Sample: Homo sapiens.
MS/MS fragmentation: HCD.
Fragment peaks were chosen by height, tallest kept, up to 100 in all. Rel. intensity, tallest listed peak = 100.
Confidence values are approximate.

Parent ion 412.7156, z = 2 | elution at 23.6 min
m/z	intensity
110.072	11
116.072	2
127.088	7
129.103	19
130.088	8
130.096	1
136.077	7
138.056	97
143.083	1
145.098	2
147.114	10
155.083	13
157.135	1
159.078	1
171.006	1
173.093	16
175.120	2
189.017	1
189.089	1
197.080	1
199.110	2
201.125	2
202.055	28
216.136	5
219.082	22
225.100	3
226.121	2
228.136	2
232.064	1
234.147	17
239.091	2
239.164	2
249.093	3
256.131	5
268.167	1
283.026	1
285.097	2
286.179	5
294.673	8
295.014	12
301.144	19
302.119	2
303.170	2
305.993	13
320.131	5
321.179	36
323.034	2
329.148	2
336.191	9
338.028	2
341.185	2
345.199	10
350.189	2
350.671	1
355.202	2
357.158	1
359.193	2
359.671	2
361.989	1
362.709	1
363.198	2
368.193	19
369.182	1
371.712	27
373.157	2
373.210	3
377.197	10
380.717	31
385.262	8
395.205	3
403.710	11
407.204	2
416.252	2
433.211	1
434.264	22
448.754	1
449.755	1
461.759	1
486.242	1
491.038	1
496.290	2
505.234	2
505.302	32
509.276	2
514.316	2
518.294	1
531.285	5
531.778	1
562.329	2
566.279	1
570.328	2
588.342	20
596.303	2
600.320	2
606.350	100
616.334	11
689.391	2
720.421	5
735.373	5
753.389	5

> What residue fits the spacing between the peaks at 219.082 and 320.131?
Delta = 101.049; match: threonine (T) (residue mass 101.048).

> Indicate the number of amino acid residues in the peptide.
Its length is 8 residues.

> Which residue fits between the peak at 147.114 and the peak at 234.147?
The distance between the peaks is 87.033, which fits the residue mass of serine (S), 87.032.

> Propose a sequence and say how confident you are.
1. AM[Oxidation]TALSSK - 99%

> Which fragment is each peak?
129.10 (y1-H2O), 130.09 (y1-NH3), 145.10 (int TA-CO), 147.11 (y1), 155.08 (b2-CH4SO), 173.09 (int TA), 201.13 (int LS), 216.14 (y2-H2O), 219.08 (b2), 234.15 (y2), 249.09 (int M[Oxidation]T), 256.13 (b3-CH4SO), 268.17 (int TAL-H2O), 286.18 (int TAL), 294.67 (y6-H2O 2+), 302.12 (b3-H2O), 303.17 (y3-H2O), 320.13 (b3), 321.18 (y3), 345.20 (y7-CH4SO 2+), 359.19 (int ALSS), 368.19 (y7-H2O 2+), 373.16 (b4-H2O), 373.21 (int TALS), 377.20 (y7 2+), 380.72 (precursor-CH4SO 2+), 403.71 (precursor-H2O 2+), 416.25 (y4-H2O), 434.26 (y4), 486.24 (b5-H2O), 505.30 (y5), 588.34 (y6-H2O), 606.35 (y6), 689.39 (y7-CH4SO), 735.37 (y7-H2O), 753.39 (y7)

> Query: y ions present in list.
y1, y2, y3, y4, y5, y6 and y7.

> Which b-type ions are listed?
b2 and b3.